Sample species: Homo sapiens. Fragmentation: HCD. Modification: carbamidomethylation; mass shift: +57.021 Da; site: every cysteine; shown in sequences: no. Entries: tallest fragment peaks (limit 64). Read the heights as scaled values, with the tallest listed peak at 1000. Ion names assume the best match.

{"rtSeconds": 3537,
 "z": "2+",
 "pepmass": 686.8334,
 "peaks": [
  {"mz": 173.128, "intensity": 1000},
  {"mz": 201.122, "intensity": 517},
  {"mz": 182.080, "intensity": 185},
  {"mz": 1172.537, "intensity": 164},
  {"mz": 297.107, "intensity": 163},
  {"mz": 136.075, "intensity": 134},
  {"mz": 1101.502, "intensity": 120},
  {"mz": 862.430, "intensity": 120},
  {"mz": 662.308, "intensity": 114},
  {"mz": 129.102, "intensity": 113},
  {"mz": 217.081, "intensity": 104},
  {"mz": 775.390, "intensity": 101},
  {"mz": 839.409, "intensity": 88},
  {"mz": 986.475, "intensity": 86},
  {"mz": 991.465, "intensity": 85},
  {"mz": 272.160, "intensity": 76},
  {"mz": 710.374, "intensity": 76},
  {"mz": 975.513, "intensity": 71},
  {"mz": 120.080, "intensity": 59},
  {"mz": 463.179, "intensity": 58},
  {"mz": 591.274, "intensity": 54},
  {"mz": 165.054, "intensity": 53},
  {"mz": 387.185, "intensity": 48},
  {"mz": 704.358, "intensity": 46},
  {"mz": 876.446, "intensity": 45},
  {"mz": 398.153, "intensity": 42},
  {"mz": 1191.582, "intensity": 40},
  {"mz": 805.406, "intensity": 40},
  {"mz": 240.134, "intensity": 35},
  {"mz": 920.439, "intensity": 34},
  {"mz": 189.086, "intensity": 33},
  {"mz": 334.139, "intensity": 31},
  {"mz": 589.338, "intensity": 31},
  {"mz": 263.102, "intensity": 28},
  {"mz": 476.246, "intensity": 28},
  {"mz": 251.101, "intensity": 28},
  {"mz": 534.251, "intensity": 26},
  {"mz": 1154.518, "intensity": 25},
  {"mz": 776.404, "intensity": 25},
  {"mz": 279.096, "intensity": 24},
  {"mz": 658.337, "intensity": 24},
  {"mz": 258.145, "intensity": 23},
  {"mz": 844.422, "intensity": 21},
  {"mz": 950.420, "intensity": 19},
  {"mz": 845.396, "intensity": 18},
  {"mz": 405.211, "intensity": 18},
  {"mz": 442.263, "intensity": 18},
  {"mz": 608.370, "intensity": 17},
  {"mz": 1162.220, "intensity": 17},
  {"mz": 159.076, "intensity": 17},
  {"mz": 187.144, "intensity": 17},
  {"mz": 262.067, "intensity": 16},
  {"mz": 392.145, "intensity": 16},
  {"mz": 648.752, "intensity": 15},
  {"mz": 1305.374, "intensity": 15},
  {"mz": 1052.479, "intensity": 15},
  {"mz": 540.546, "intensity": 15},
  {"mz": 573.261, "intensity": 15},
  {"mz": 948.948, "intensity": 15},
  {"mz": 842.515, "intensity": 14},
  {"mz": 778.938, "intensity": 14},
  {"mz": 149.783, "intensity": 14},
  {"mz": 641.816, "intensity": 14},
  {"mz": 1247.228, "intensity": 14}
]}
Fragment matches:
ion	m/z
imm F	120.080
imm Y	136.075
a2	173.128
y1	182.080
internal TD-CO	189.086
b2	201.122
internal TD	217.081
internal EK-H2O	240.134
internal EK	258.145
internal DF	263.102
b3	272.160
y2-H2O	279.096
y2	297.107
internal ADF	334.139
b4	387.185
internal DFE	392.145
y3	398.153
internal FEK	405.211
internal EKAL	442.263
internal ADFE	463.179
internal FEKA	476.246
b5	534.251
y6	710.374
y7	839.409
b8-H2O	844.422
b8-NH3	845.396
b8	862.430
b9	975.513
y8	986.475
y9	1101.502
y10-H2O	1154.518
y10	1172.537
b11	1191.582
Call: SLADFEKALTDY
Probability correct: 0.99
Lower-ranked matches: nothing close
Mods: none
Theoretical neutral mass: 1371.6558 Da
Protein's organism: Homo sapiens
Neutral mass: 1371.652 Da
Order taken from the database: S1-L2, K7-A8